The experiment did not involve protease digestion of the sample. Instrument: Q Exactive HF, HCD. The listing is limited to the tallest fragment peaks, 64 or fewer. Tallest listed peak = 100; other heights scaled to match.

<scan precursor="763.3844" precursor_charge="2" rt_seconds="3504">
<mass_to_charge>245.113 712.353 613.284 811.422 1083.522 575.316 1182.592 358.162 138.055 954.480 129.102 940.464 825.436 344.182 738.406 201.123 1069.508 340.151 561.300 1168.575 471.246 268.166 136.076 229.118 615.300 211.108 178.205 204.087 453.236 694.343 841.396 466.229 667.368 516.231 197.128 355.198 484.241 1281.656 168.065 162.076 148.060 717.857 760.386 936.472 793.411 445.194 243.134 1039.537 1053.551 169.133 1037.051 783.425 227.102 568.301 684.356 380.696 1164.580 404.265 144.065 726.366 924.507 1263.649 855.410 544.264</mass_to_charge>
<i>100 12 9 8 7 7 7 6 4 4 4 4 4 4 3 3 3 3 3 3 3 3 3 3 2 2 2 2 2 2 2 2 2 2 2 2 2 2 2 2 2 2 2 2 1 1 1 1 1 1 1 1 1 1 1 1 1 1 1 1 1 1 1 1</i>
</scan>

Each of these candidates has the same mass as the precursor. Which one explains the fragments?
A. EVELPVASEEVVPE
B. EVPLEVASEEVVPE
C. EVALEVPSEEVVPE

Answer A: EVELPVASEEVVPE. Tally of matched b and y ions: 14 for A, 12 for B and 10 for C.

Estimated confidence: almost certain
Identified fragments: {"148.060": "y1", "169.133": "internal PV-CO", "197.128": "internal PV", "201.123": "a2", "211.108": "b2-H2O", "227.102": "y2-H2O", "229.118": "b2", "243.134": "internal EL", "245.113": "y2", "268.166": "internal PVA", "340.151": "b3-H2O", "344.182": "y3", "355.198": "internal PVAS", "358.162": "b3", "445.194": "internal SEEV", "453.236": "b4-H2O", "471.246": "b4", "484.241": "internal PVASE", "568.301": "b5", "613.284": "internal PVASEE", "667.368": "b6", "738.406": "b7", "825.436": "b8", "841.396": "y8-H2O", "936.472": "b9-H2O", "940.464": "y9-H2O", "954.480": "b9", "1083.522": "b10", "1164.580": "b11-H2O", "1182.592": "b11", "1263.649": "b12-H2O", "1281.656": "b12"}